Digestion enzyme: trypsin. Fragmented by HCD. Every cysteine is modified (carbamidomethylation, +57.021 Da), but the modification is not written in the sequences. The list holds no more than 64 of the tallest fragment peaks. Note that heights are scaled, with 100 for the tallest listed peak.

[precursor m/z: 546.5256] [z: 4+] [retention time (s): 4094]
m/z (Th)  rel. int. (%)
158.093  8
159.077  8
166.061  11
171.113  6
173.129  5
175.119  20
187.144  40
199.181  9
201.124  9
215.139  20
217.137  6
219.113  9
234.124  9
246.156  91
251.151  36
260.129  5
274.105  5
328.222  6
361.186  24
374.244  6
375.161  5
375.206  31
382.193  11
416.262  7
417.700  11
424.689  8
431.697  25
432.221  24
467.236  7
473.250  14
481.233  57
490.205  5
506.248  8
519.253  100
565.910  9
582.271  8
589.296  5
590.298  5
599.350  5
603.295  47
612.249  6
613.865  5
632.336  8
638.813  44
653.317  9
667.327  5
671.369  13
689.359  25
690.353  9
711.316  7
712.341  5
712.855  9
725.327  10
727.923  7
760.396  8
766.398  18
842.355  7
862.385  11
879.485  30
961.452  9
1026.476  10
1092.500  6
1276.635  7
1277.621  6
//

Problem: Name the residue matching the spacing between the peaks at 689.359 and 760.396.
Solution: Delta = 71.037; match: alanine (A) (residue mass 71.037).

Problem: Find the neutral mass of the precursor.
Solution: 2182.073 Da, which is the difference m/z − 1.00728 multiplied by 4.

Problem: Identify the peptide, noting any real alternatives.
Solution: IHMIDDHVMLAFAGLSADAR
Assignment confidence: secure

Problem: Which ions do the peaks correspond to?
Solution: y1 (175.119); y2 (246.156); y3 (361.186); y4 (432.221); y5 (519.253); y5^2+ (260.129); y6 (632.336); y7 (689.359); y8 (760.396); b2 (251.151); b3 (382.193); b6 (725.327); b7 (862.385); b7^2+ (431.697); b8 (961.452); b8^2+ (481.233); b9 (1092.500); b10^2+ (603.295); b11^2+ (638.813); b12^2+ (712.341); y1-NH3 (158.093); int(SA) (159.077); int(GL) (171.113); int(LS-CO) (173.129); int(LS) (201.124); int(AF) (219.113); int(SAD) (274.105)

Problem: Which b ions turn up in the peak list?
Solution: b2, b3, b6, b7, b8, b9, b10, b11 and b12.